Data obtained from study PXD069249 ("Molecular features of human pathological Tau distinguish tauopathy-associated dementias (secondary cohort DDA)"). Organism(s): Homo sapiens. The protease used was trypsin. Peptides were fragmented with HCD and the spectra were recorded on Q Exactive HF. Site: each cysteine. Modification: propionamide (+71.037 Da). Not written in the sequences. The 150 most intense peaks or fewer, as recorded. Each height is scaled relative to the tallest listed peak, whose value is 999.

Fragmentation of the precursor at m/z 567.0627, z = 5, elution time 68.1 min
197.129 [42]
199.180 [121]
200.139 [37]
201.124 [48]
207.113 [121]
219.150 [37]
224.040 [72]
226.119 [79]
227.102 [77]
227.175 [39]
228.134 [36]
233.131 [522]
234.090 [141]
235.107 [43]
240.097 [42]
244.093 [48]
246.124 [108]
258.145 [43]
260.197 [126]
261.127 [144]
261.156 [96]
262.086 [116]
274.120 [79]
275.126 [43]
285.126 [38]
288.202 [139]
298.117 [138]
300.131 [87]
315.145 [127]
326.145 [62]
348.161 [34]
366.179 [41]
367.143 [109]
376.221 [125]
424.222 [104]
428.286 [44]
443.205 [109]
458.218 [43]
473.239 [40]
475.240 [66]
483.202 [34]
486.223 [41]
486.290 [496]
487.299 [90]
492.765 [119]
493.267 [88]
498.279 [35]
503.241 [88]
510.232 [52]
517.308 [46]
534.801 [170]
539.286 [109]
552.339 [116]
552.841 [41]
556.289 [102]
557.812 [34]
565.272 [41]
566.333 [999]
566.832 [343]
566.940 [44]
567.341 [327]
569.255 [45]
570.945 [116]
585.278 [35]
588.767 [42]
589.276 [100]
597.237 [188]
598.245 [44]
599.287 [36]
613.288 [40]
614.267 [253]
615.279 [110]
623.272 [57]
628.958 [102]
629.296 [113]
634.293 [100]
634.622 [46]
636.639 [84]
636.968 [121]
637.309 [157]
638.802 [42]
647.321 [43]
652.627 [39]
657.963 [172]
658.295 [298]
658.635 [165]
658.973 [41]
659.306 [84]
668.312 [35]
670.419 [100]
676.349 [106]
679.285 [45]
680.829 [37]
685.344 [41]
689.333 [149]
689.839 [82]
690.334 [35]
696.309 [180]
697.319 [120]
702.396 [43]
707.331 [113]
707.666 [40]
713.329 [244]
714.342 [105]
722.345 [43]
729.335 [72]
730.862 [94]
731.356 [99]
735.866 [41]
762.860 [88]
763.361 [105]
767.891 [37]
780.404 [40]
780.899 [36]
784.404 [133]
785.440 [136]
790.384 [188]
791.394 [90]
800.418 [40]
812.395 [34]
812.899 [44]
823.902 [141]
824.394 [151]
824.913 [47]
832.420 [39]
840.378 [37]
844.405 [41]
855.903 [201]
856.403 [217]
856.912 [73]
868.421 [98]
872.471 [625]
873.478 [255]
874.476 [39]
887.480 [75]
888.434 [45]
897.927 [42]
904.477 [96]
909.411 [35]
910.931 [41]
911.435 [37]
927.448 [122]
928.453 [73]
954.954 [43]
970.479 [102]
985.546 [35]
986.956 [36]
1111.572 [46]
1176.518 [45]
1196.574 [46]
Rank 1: WQQGNVFSCSVM(+15.99)HEALHNHYTQK (prob. 99%)
Chemical formula: C123H179N37O37S2; Mass error: +2.4 ppm; Explained intensity: 31%; Bonds covered: 16 of 22; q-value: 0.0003; Observed mass: 2830.277 Da
Peak assignments: 658.295 y(16)^3+i | 614.267 b(5) | 713.329 b(6) | 856.403 y(14)^2+i | 855.903 y(14)^2 | 790.384 y(6) | 597.237 b(5)-NH3 | 696.309 b(6)-NH3 | 657.963 y(16)^3 | 658.635 y(16)^3+2i | 689.333 y(11)^2 | 298.117 b(2)-NH3 | 315.145 b(2) | 376.221 y(3) | 927.448 y(7) | 697.319 b(6)-NH3+i | 570.945 y(14)^3 | 629.296 y(15)^3+i | 443.205 b(3) | 539.286 y(4) | 676.349 y(5) | 763.361 y(12)^2+i | 628.958 y(15)^3 | 556.289 y(9)^2 | 730.862 y(12)-CH4SO^2 | 791.394 y(6)+i | 762.860 y(12)^2 | 300.131 internal-QGN | 689.839 y(11)^2+i | 226.119 y(5)^3 | 856.912 y(14)^2+2i | 928.453 y(7)+i | 1111.572 y(9) | 598.245 b(5)-NH3+i | 812.899 y(13)^2+i | 258.145 y(2)-NH3 | 685.344 a(6) | 658.973 y(16)^3+3i | 680.829 y(11)-NH3^2 | 483.202 b(4)-NH3 | 812.395 y(13)^2